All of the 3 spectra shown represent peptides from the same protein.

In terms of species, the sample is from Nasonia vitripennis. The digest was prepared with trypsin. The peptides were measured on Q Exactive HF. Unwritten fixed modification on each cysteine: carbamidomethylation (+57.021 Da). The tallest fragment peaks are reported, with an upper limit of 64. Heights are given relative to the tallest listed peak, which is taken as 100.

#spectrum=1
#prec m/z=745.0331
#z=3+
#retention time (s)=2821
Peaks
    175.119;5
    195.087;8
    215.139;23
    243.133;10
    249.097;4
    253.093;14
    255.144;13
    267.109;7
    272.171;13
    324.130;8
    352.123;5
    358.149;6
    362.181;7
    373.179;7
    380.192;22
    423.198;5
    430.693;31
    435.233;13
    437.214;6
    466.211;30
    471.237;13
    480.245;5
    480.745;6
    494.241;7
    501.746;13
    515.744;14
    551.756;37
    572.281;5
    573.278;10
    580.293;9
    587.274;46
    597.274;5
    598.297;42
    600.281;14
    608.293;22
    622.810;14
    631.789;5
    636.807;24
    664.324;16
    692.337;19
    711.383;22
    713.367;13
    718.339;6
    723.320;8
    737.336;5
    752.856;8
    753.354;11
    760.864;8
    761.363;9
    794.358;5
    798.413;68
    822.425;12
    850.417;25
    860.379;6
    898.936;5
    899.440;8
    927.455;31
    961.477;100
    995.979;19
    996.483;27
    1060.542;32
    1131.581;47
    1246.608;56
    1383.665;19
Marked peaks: y7 = 961.477 | y6 = 798.413 | y10 = 1246.608 | y9 = 1131.581 | b10++ = 587.274 | y4 = 598.297 | b9++ = 551.756 | y8 = 1060.542 | y15++ = 927.455 | y16++ isotope = 996.483 | b7 = 850.417 | b11++ = 636.807 | a2 = 215.139 | b3 = 380.192 | y5 = 711.383 | y11 = 1383.665 | y11++ = 692.337 | y16++ = 995.979 | y16+++ = 664.324 | b5 = 600.281 | int. HD = 253.093 | b6 = 713.367 | y2-NH3 = 255.144 | y2 = 272.171 | int. HGYL = 471.237 | y3 = 435.233 | a7 = 822.425 | b13-H2O++ isotope = 753.354 | b2 = 243.133 | y12++ isotope = 761.363 | y12++ = 760.864 | b13-H2O++ = 752.856 | int. EHG = 324.130 | y14++ isotope = 899.440 | int. HG = 195.087 | b8++ = 494.241 | b3-H2O = 362.181 | int. EH = 267.109 | b12++ = 718.339 | int. HGY = 358.149 | b4 = 437.214 | y1 = 175.119 | int. HDAV = 423.198 | a5 = 572.281 | y14++ = 898.936 | int. EH-H2O = 249.097
Top hit: LEHGYLHHDAVYSIYYPR
Posterior probability: 99%

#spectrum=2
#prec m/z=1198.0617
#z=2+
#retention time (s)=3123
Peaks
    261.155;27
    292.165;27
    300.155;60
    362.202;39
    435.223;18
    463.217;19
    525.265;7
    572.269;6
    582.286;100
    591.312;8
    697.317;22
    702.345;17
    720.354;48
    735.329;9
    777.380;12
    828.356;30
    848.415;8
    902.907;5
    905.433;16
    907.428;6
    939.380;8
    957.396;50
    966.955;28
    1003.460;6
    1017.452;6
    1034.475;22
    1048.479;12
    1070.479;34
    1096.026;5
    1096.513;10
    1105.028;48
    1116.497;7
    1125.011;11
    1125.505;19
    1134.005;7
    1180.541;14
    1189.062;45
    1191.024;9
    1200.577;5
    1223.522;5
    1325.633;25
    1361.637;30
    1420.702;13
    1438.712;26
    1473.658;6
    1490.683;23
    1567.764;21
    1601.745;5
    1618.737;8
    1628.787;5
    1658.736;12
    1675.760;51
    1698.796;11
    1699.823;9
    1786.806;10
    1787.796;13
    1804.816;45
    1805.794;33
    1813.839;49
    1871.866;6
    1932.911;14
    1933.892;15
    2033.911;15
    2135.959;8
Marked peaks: y5 = 582.286 | b3 = 300.155 | y14 = 1675.760 | y8 = 957.396 | b15 = 1813.839 | b6 = 720.354 | y18++ = 1105.028 | parent-H2O++ = 1189.062 | y15 = 1804.816 | y3 = 362.202 | y9 = 1070.479 | y7 = 828.356 | y11 = 1361.637 | y16++ = 966.955 | y2 = 261.155 | int. YK = 292.165 | b12 = 1438.712 | b11 = 1325.633 | y12 = 1490.683 | b9 = 1034.475 | y6 = 697.317 | b13 = 1567.764 | b19++ isotope = 1125.505 | b4 = 463.217 | a4 = 435.223 | b6-H2O = 702.345 | b8 = 905.433 | b17 = 2033.911 | y16 = 1932.911 | b12-H2O = 1420.702 | y15-NH3 = 1787.796 | b7 = 777.380 | y17++ = 1048.479 | y14-NH3 = 1658.736 | b14 = 1698.796 | b19++ = 1125.011 | y15-H2O = 1786.806 | y18-NH3++ = 1096.513 | b5 = 591.312 | y8-H2O = 939.380 | y13 = 1618.737 | y4 = 525.265 | b19-NH3++ = 1116.497 | b17++ = 1017.452 | y12-NH3 = 1473.658 | b15++ = 907.428 | y15++ = 902.907 | y18-H2O++ = 1096.026
Top hit: ADLYKEGQEYKIEMDGYTNK
Posterior probability: 99%

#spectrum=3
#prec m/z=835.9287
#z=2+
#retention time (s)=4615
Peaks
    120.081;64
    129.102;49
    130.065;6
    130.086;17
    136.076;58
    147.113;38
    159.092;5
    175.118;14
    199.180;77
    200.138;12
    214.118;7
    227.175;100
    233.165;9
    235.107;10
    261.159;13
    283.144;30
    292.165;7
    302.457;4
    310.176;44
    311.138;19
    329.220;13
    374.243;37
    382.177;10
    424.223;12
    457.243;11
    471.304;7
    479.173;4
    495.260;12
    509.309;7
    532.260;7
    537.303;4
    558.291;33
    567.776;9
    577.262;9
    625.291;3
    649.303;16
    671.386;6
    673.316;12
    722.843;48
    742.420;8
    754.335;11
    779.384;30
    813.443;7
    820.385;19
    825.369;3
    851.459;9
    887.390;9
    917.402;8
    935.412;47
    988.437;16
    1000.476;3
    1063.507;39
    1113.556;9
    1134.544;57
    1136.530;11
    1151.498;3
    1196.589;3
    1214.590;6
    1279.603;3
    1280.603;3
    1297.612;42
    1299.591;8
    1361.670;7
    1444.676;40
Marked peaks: b2 = 227.175 | a2 = 199.180 | immonium F = 120.081 | immonium Y = 136.076 | y9 = 1134.544 | y1-H2O = 129.102 | y11++ = 722.843 | y7 = 935.412 | y2 = 310.176 | y10 = 1297.612 | y11 = 1444.676 | y8 = 1063.507 | y1 = 147.113 | b3 = 374.243 | y4 = 558.291 | int. FY-CO = 283.144 | y12++ = 779.384 | int. FY = 311.138 | y6 = 820.385 | y1-NH3 = 130.086 | y10++ = 649.303 | int. LF = 261.159 | int. LFY = 424.223 | int. LFYA = 495.260 | int. AK = 200.138 | y5 = 673.316 | y3 = 457.243 | int. YA = 235.107 | int. FYA = 382.177 | b7 = 851.459 | b9 = 1113.556 | int. LF-CO = 233.165 | y9++ = 567.776 | y7-H2O = 917.402 | b11 = 1361.670 | y8++ = 532.260 | a4 = 509.309 | y2-H2O = 292.165 | int. DFDT = 479.173 | b4 = 537.303 | y10-H2O isotope = 1280.603 | b10-H2O = 1196.589 | y10-H2O = 1279.603
Top hit: ILFYAKDFDTFYK
Posterior probability: 99%

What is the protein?
Uncharacterized protein (100118565, A0A7M6UW47).

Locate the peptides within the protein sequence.
ADLYKEGQEYKIEMDGYTNK (56-75), LEHGYLHHDAVYSIYYPR (85-102), ILFYAKDFDTFYK (113-125).

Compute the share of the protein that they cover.
51 of 683 amino acid residues (7%).